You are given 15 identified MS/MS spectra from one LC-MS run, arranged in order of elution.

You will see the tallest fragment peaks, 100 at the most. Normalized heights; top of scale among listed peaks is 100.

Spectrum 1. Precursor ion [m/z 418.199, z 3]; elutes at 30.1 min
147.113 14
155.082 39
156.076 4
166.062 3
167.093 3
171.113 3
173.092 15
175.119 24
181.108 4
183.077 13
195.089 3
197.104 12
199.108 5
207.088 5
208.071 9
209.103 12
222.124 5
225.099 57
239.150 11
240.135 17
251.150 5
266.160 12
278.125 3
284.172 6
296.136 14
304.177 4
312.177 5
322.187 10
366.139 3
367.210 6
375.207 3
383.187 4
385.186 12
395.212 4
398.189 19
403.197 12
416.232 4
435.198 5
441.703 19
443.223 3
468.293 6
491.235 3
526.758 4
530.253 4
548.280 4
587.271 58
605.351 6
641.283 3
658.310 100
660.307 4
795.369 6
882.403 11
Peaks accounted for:
* 175.119 = y1+
* 312.177 = y2+
* 443.223 = y3+
* 530.253 = y4+
* 587.271 = y5+
* 658.310 = y6+
* 795.369 = y7+
* 398.189 = y7++
* 882.403 = y8+
* 441.703 = y8++
* 491.235 = y9++
* 526.758 = y10++
* 641.283 = y6-NH3+
* 183.077 = b2-H2O+
* 173.092 = a2+
* 171.113 = int(AV)
* 181.108 = int(HA-CO)
* 197.104 = int(SH-CO)
* 207.088 = int(SH-H2O)
* 209.103 = int(HA)
* 225.099 = int(SH)
* 278.125 = int(SHA-H2O)
* 296.136 = int(SHA)
Match: EAAVSHAGSMHR (firm, 99%)
Elemental formula: C50H81N19O17S

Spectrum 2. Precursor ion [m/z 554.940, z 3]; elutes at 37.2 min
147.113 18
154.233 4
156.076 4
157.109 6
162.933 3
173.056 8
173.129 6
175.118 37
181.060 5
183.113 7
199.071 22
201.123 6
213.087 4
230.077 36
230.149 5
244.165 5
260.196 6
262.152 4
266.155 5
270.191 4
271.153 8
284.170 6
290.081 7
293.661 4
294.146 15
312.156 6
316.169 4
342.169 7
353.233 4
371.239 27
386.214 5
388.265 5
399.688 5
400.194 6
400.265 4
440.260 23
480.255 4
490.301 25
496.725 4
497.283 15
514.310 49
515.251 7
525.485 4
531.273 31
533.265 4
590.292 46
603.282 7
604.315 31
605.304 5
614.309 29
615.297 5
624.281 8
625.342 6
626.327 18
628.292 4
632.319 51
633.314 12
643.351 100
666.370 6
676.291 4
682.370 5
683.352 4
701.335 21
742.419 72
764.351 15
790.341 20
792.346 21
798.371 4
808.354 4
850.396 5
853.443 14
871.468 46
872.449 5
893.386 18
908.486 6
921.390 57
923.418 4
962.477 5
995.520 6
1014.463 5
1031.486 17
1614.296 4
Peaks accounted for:
* 147.113 = y1+
* 244.165 = y2+
* 400.265 = y3+
* 514.310 = y4+
* 643.351 = y5+
* 742.419 = y6+
* 871.468 = y7+
* 1031.486 = y8+
* 270.191 = b2+
* 371.239 = b3+
* 531.273 = b4+
* 632.319 = b5+
* 792.346 = b6+
* 921.390 = b7+
* 497.283 = y4-NH3+
* 625.342 = y5-H2O+
* 626.327 = y5-NH3+
* 853.443 = y7-H2O+
* 1014.463 = y8-NH3+
* 353.233 = b3-H2O+
* 614.309 = b5-H2O+
* 615.297 = b5-NH3+
* 764.351 = a6+
* 271.153 = int(NR)
* 290.081 = int(C[+57.0215]E)
* 400.194 = int(ENR)
Match: RITC[+57.0215]TC[+57.0215]EVENRPK (firm, 99%)
Elemental formula: C66H115N23O23S2

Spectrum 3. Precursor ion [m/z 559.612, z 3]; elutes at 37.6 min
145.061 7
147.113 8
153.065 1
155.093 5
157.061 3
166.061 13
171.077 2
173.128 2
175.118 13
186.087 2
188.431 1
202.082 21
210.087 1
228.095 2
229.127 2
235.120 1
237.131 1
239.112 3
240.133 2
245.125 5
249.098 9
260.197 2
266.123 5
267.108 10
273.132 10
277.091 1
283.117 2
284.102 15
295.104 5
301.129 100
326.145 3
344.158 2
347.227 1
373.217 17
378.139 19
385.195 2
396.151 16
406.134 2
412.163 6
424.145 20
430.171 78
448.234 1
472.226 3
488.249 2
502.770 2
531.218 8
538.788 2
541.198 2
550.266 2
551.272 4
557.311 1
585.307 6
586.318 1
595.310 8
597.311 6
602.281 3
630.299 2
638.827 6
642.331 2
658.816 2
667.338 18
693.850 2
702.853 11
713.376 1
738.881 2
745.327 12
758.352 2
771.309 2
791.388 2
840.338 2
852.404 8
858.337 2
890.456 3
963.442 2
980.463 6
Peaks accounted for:
* 175.118 = y1+
* 597.311 = y6+
* 502.770 = y10++
* 595.310 = y13++
* 638.827 = y14++
* 667.338 = y15++
* 702.853 = y16++
* 145.061 = b2+
* 202.082 = b3+
* 344.158 = b5+
* 890.456 = y9-NH3+
* 551.272 = y12-NH3++
* 658.816 = y15-NH3++
* 693.850 = y16-H2O++
* 326.145 = b5-H2O+
Match: SGGAAGSAGGPPGRPNGGPR (good, 90%)
Elemental formula: C67H109N27O24

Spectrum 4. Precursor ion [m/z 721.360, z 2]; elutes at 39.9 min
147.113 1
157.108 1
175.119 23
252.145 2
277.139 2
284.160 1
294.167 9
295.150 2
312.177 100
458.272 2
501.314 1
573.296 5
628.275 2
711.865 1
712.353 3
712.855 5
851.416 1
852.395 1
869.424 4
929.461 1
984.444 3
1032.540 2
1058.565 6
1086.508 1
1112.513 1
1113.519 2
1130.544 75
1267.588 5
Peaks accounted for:
* 175.119 = y1+
* 312.177 = y2+
* 628.275 = y5+
* 869.424 = y7+
* 984.444 = y8+
* 458.272 = b4+
* 573.296 = b5+
* 1130.544 = b10+
* 1267.588 = b11+
* 157.108 = y1-H2O+
* 294.167 = y2-H2O+
* 295.150 = y2-NH3+
* 851.416 = y7-H2O+
* 852.395 = y7-NH3+
* 284.160 = b3-H2O+
* 1112.513 = b10-H2O+
* 1113.519 = b10-NH3+
* 712.353 = precursor-H2O++
* 712.855 = precursor-NH3++
Match: STLRDQINSDHR (good, 90%)
Elemental formula: C57H96N22O22

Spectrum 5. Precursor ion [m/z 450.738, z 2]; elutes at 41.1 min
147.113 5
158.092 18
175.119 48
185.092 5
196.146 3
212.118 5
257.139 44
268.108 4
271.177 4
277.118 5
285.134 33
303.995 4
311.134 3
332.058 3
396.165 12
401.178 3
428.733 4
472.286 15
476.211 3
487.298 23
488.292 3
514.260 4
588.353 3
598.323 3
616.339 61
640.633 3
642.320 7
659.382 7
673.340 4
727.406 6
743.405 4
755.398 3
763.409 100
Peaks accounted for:
* 175.119 = y1+
* 487.298 = y4+
* 616.339 = y5+
* 763.409 = y6+
* 285.134 = b2+
* 158.092 = y1-NH3+
* 271.177 = y2-NH3+
* 396.165 = b3-H2O+
* 257.139 = a2+
* 277.118 = int(FE)
* 476.211 = int(FEQA)
Match: HFEQALR (firm, 99%)
Elemental formula: C40H61N13O11

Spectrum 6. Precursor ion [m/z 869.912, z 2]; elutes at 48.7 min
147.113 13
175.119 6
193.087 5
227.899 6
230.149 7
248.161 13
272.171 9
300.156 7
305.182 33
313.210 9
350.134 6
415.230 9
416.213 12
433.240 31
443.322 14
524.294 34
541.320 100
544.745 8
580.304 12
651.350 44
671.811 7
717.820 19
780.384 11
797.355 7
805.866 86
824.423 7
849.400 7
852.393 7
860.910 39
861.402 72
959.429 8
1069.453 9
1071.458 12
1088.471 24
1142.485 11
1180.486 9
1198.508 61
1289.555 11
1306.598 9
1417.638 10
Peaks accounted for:
* 147.113 = y1+
* 248.161 = y2+
* 305.182 = y3+
* 433.240 = y4+
* 580.304 = y5+
* 651.350 = y6+
* 780.384 = y7+
* 1069.453 = y9+
* 1198.508 = y10+
* 313.210 = b2+
* 541.320 = b4+
* 959.429 = b7+
* 1088.471 = b8+
* 544.745 = b8++
* 1306.598 = b10+
* 717.820 = b11++
* 230.149 = y2-H2O+
* 415.230 = y4-H2O+
* 416.213 = y4-NH3+
* 1180.486 = y10-H2O+
* 524.294 = b4-NH3+
* 1071.458 = b8-NH3+
* 1142.485 = b9-NH3+
* 1289.555 = b10-NH3+
* 1417.638 = b11-NH3+
* 860.910 = precursor-H2O++
* 861.402 = precursor-NH3++
Match: RRLDEC[+57.0215]EEAFQGTK (firm, 99%)
Elemental formula: C71H115N23O26S

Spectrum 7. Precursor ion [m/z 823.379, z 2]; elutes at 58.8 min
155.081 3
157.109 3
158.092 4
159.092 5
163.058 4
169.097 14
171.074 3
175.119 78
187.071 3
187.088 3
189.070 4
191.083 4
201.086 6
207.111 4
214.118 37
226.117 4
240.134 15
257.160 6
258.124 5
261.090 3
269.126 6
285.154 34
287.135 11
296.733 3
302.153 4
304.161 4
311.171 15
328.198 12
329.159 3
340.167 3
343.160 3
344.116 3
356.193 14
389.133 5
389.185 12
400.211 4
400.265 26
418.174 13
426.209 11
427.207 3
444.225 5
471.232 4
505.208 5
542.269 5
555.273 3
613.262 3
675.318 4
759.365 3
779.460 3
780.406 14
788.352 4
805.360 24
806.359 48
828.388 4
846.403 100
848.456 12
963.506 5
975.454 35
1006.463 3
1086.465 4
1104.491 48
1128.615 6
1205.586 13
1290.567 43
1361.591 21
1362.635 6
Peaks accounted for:
* 175.119 = y1+
* 846.403 = y9+
* 975.454 = y10+
* 1104.491 = y11+
* 1290.567 = y12+
* 1361.591 = y13+
* 214.118 = b3+
* 285.154 = b4+
* 356.193 = b5+
* 542.269 = b6+
* 157.109 = y1-H2O+
* 158.092 = y1-NH3+
* 828.388 = y9-H2O+
* 1086.465 = y11-H2O+
* 257.160 = a4+
* 328.198 = a5+
* 258.124 = int(AW)
* 329.159 = int(AAW)
* 159.092 = imm. W
Match: AAAAAWEEPSSGNGTAR (good, 90%)
Elemental formula: C68H104N22O26

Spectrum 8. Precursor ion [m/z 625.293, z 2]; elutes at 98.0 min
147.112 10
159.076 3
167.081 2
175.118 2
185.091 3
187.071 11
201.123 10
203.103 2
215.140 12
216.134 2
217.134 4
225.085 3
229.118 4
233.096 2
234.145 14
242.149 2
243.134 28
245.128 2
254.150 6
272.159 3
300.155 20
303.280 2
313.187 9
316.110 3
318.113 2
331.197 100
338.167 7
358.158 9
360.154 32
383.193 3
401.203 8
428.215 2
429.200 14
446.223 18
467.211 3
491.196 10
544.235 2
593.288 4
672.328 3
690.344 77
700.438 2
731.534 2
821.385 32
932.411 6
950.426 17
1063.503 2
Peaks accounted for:
* 147.112 = y1+
* 234.145 = y2+
* 331.197 = y3+
* 446.223 = y4+
* 593.288 = y5+
* 690.344 = y6+
* 821.385 = y7+
* 950.426 = y8+
* 1063.503 = y9+
* 187.071 = b2+
* 300.155 = b3+
* 429.200 = b4+
* 216.134 = y2-H2O+
* 313.187 = y3-H2O+
* 428.215 = y4-H2O+
* 672.328 = y6-H2O+
* 932.411 = y8-H2O+
* 159.076 = a2+
* 272.159 = a3+
* 401.203 = a4+
* 167.081 = int(PS-H2O)
* 185.091 = int(PS)
* 201.123 = int(DI-CO)
* 215.140 = int(IE-CO)
* 217.134 = int(PF-CO)
* 229.118 = int(DI)
* 243.134 = int(IE)
* 245.128 = int(PF)
* 358.158 = int(DIE)
* 360.154 = int(PFD)
* 491.196 = int(MPFD)
* 544.235 = int(PFDPS)
Match: ADIEMPFDPSK (firm, 99%)
Elemental formula: C55H84N12O19S

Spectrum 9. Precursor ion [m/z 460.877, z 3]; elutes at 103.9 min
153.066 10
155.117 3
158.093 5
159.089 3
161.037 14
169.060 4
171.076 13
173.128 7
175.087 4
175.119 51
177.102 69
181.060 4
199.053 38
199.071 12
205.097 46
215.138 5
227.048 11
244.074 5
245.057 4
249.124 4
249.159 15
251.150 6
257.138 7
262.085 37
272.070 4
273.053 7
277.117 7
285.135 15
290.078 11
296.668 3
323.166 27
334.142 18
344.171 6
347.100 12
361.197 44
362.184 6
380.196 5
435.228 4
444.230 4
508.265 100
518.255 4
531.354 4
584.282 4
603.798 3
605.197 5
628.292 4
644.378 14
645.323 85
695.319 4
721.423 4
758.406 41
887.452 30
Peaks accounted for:
* 175.119 = y1+
* 361.197 = y2+
* 508.265 = y3+
* 645.323 = y4+
* 323.166 = y4++
* 758.406 = y5+
* 887.452 = y6+
* 444.230 = y6++
* 290.078 = b2+
* 347.100 = b3+
* 158.093 = y1-NH3+
* 344.171 = y2-NH3+
* 628.292 = y4-NH3+
* 435.228 = y6-H2O++
* 272.070 = b2-H2O+
* 605.197 = b5-H2O+
* 262.085 = a2+
* 177.102 = int(GF-CO)
* 205.097 = int(GF)
* 249.124 = int(FE-CO)
* 251.150 = int(LH)
* 257.138 = int(HF-CO)
* 277.117 = int(FE)
* 285.135 = int(HF)
* 159.089 = imm. W
Match: C[+57.0215]EGFELHFWR (firm, 99%)
Elemental formula: C64H85N17O16S

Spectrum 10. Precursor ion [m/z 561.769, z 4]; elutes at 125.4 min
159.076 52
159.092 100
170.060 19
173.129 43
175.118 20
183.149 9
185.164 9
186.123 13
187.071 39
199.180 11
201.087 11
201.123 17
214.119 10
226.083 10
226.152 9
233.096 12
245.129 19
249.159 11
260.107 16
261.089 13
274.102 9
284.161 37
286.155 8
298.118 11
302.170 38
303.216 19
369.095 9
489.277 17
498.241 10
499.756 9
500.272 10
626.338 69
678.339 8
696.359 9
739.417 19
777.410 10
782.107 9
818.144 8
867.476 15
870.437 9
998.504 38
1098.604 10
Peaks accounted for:
* 303.216 = y2+
* 489.277 = y4+
* 626.338 = y5+
* 739.417 = y6+
* 867.476 = y7+
* 998.504 = y8+
* 499.756 = y8++
* 187.071 = b2+
* 274.102 = b3+
* 159.076 = a2+
* 173.129 = int(SL-CO)
* 186.123 = int(NV-CO)
* 201.087 = int(AE)
* 201.123 = int(SL)
* 214.119 = int(NV)
* 233.096 = int(ME-CO)
* 245.129 = int(LM)
* 260.107 = int(MQ)
* 261.089 = int(ME)
* 159.092 = imm. W
Match: GESLMEWAENVMQIHADRK (good, 90%)
Elemental formula: C95H150N28O31S2

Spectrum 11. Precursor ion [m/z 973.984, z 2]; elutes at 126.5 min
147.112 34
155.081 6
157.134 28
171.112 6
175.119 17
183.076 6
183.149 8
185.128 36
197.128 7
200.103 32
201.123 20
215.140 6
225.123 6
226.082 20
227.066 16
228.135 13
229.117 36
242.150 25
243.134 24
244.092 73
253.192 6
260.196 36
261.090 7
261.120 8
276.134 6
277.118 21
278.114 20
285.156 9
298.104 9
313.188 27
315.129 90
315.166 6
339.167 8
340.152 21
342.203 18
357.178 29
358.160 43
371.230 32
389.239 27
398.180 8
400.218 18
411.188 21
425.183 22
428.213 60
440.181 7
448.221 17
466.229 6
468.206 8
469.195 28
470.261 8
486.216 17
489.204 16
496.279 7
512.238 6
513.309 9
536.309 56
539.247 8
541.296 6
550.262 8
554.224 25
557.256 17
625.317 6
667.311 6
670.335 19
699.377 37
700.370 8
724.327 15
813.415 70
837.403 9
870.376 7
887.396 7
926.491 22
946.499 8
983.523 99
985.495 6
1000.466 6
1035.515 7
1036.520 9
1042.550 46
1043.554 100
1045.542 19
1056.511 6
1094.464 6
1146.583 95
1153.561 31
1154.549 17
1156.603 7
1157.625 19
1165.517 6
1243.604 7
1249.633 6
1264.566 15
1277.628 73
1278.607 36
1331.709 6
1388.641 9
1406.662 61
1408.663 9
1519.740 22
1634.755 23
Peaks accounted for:
* 147.112 = y1+
* 260.196 = y2+
* 389.239 = y3+
* 536.309 = y4+
* 699.377 = y5+
* 813.415 = y6+
* 926.491 = y7+
* 983.523 = y8+
* 1146.583 = y9+
* 1277.628 = y10+
* 1406.662 = y11+
* 1519.740 = y12+
* 1634.755 = y13+
* 185.128 = b2+
* 313.188 = b3+
* 428.213 = b4+
* 541.296 = b5+
* 670.335 = b6+
* 371.230 = y3-H2O+
* 1388.641 = y11-H2O+
* 411.188 = b4-NH3+
* 157.134 = a2+
* 400.218 = a4+
* 171.112 = int(GI)
* 200.103 = int(AQ)
* 201.123 = int(DL-CO)
* 215.140 = int(LE-CO)
* 225.123 = int(LE-H2O)
* 228.135 = int(IN)
* 229.117 = int(DL)
* 243.134 = int(LE)
* 244.092 = int(QD)
* 261.090 = int(EM)
* 277.118 = int(FE)
* 278.114 = int(NY)
* 285.156 = int(GIN)
* 315.129 = int(AQD)
* 340.152 = int(DLE-H2O)
* 357.178 = int(QDL)
* 358.160 = int(DLE)
* 425.183 = int(NYF)
* 440.181 = int(YFE)
* 448.221 = int(YGIN)
* 486.216 = int(QDLE)
* 489.204 = int(DLEM)
* 554.224 = int(NYFE)
Match: IAQDLEMYGINYFEIK (firm, 99%)
Elemental formula: C90H135N19O27S

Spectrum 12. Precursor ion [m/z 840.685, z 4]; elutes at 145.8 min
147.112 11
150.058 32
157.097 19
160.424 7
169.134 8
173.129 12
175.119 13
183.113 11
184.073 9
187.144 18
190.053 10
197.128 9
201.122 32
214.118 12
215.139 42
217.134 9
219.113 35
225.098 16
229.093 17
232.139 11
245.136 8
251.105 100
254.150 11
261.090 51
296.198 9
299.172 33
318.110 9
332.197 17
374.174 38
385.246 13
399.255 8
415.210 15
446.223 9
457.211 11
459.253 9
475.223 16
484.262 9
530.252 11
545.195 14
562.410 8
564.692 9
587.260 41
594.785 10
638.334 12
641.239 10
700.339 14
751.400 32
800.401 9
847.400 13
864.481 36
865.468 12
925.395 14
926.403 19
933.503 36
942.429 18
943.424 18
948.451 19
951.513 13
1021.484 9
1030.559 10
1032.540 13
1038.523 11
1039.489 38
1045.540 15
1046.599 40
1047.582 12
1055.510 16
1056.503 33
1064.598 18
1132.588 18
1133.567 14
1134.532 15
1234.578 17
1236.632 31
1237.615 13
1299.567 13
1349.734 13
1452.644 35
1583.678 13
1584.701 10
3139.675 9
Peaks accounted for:
* 147.112 = y1+
* 415.210 = y3+
* 587.260 = y5+
* 700.339 = y6+
* 847.400 = y7+
* 948.451 = y8+
* 1234.578 = y11+
* 1452.644 = y13+
* 1583.678 = y14+
* 751.400 = b7+
* 864.481 = b8+
* 951.513 = b9+
* 1064.598 = b10+
* 1039.489 = y19-H2O++
* 254.150 = b3-H2O+
* 933.503 = b9-H2O+
* 1046.599 = b10-H2O+
* 1047.582 = b10-NH3+
Match: AVTTQHLLSIISLANTLMSMTNATFIGDHMK (good, 90%)
Elemental formula: C146H243N39O45S3

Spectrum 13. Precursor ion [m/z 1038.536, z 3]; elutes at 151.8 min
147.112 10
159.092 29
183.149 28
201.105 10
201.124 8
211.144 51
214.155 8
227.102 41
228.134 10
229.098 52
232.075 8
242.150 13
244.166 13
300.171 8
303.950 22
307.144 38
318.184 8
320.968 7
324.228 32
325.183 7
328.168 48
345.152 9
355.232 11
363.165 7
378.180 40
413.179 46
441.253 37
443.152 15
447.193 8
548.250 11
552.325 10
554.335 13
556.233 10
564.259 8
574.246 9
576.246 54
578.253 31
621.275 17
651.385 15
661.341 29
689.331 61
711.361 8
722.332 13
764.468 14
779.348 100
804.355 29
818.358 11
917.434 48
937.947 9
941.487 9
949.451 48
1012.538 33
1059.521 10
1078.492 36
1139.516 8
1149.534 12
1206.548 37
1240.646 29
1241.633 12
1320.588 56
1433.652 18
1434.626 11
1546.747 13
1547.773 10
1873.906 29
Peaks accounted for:
* 147.112 = y1+
* 307.144 = y2+
* 378.180 = y3+
* 564.259 = y4+
* 621.275 = y5+
* 722.332 = y6+
* 779.348 = y7+
* 949.451 = y9+
* 1078.492 = y10+
* 1149.534 = y11+
* 1206.548 = y12+
* 1320.588 = y13+
* 1433.652 = y14+
* 1546.747 = y15+
* 1873.906 = y18+
* 804.355 = b6+
* 917.434 = b7+
* 1240.646 = b10+
* 201.124 = a2+
* 183.149 = int(IP-CO)
* 201.105 = int(PM-CO)
* 211.144 = int(IP)
* 227.102 = int(EP)
* 228.134 = int(IN)
* 229.098 = int(PM)
* 232.075 = int(AC[+57.0215])
* 324.228 = int(IPI)
* 328.168 = int(PMV)
* 345.152 = int(TGW)
* 413.179 = int(PEW)
* 441.253 = int(IPMV)
* 554.335 = int(PMVLI)
* 576.246 = int(PEWY)
* 651.385 = int(PIIPMV)
* 159.092 = imm. W
Match: VEPEWYIPIIPMVLINGAEGIGTGWAC[+57.0215]K (firm, 99%)
Elemental formula: C145H221N33O39S2

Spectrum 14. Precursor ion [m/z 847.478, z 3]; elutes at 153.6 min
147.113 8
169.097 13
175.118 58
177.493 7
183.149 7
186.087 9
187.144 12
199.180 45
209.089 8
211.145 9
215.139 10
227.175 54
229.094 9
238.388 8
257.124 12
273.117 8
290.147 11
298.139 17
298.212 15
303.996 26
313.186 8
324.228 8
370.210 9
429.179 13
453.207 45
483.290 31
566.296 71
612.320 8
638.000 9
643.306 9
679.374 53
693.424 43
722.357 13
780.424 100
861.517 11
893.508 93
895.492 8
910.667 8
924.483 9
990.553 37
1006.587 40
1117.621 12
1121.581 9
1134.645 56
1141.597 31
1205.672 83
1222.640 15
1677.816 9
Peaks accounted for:
* 175.118 = y1+
* 290.147 = y2+
* 453.207 = y3+
* 566.296 = y4+
* 679.374 = y5+
* 780.424 = y6+
* 893.508 = y7+
* 1006.587 = y8+
* 1134.645 = y9+
* 1205.672 = y10+
* 924.483 = y16++
* 227.175 = b2+
* 298.212 = b3+
* 483.290 = b5+
* 693.424 = b7+
* 861.517 = b9+
* 990.553 = b10+
* 1121.581 = b11+
* 1222.640 = b12+
* 273.117 = y2-NH3+
* 1117.621 = y9-NH3+
* 199.180 = a2+
* 169.097 = int(PA)
* 186.087 = int(GQ)
* 187.144 = int(TL-CO)
* 215.139 = int(TL)
* 257.124 = int(AGQ)
* 298.139 = int(PAE)
* 313.186 = int(LAQ)
* 429.179 = int(PAEM)
* 643.306 = int(PAEMTL)
Match: LLAGQPLPAEMTLAQLLTLLYDR (firm, 99%)
Elemental formula: C116H194N28O33S

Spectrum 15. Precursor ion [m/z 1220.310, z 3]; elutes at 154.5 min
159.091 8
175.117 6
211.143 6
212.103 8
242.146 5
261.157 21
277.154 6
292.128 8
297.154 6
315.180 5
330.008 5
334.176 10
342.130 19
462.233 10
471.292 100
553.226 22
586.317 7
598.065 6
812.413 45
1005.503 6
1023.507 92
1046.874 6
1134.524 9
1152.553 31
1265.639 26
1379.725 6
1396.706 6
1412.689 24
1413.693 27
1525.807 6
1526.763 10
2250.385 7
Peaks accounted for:
* 261.157 = y2+
* 471.292 = y4+
* 586.317 = y5+
* 812.413 = y7+
* 1023.507 = y9+
* 1152.553 = y10+
* 1265.639 = y11+
* 1412.689 = y12+
* 1525.807 = y13+
* 1005.503 = y9-H2O+
* 1134.524 = y10-H2O+
* 1379.725 = b12-NH3+
* 211.143 = int(PL)
* 212.103 = int(PN)
* 277.154 = int(IY)
* 292.128 = int(QY)
* 315.180 = int(WK)
* 334.176 = int(IYG)
* 342.130 = int(PED)
* 462.233 = int(YGLQ)
* 553.226 = int(PNPED)
* 159.091 = imm. W
* 1413.693 = y12+ isotope
Match: EDWKPVLTINSIIYGLQYLFLEPNPEDPLNK (good, 90%)
Elemental formula: C172H260N38O50

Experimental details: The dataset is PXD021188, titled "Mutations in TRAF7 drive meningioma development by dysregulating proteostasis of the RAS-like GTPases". Species of origin: Homo sapiens. The study asks how loss of the E3 ubiquitin ligase TRAF7, mutated in meningioma, rewires the proteome of primary meningeal cells. These shotgun proteome runs likely compare TRAF7 knockdown (shTRAF7) with GFP control knockdown (shGFP), in triplicate. Sample conditions: material: primary meningeal cells; extract: tryptic digest, total proteome. Digestion was done with trypsin. Which instrument? Q Exactive HF.